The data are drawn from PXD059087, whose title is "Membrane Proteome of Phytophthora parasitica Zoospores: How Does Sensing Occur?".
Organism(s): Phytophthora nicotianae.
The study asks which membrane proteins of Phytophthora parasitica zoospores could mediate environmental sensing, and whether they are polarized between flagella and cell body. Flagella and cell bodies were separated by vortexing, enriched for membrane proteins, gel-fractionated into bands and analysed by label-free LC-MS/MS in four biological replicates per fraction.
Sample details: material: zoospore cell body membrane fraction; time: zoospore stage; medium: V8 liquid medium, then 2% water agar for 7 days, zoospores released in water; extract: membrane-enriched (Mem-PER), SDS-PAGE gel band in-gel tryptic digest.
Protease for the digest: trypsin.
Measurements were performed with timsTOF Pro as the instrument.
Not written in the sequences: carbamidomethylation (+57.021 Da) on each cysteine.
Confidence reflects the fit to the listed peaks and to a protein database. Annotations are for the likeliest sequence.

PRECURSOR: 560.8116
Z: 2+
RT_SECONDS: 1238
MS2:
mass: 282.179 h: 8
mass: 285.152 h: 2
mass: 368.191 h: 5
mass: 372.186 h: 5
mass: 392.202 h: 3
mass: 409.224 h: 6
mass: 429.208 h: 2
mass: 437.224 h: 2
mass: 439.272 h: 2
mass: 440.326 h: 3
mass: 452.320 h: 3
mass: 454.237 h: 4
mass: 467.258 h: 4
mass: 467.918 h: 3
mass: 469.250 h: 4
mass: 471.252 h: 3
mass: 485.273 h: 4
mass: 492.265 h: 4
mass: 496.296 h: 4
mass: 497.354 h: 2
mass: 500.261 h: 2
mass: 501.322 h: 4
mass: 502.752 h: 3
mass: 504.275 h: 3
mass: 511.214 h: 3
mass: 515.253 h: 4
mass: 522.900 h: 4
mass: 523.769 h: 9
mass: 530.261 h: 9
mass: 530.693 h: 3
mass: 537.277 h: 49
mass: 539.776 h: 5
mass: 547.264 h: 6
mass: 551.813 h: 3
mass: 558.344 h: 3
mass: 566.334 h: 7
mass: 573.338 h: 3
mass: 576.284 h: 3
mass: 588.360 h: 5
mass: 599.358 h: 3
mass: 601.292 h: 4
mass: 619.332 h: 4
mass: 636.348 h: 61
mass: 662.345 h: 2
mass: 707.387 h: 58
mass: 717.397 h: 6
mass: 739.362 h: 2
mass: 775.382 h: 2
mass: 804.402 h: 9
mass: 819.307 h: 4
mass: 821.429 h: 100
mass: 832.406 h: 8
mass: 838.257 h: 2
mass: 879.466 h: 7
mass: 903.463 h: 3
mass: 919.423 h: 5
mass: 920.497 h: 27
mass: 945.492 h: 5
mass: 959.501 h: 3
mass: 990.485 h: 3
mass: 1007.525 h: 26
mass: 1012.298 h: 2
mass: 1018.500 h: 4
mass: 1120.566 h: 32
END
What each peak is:
m/z 821.429: y8
m/z 636.348: y6
m/z 707.387: y7
m/z 537.277: y5
m/z 920.497: y9
m/z 1007.525: y10
m/z 804.402: y8-NH3
m/z 282.179: b3-H2O
m/z 566.334: b6-H2O
m/z 409.224: y3
m/z 372.186: internal SVNA
m/z 485.273: b5
m/z 467.258: b5-H2O
m/z 551.813: parent-H2O++
m/z 903.463: y9-NH3
m/z 504.275: y10++
Candidate sequences:
* LSVNAVGAYAR (confidence 0.99)
Formula: C49H81N15O15; Mass error: +4.4 ppm; Intensity explained: 64%; Backbone bonds with an ion: 7 of 10; Precursor neutral mass: 1119.609 Da; Order not shown by the fragments: G7-A8, Y9-R11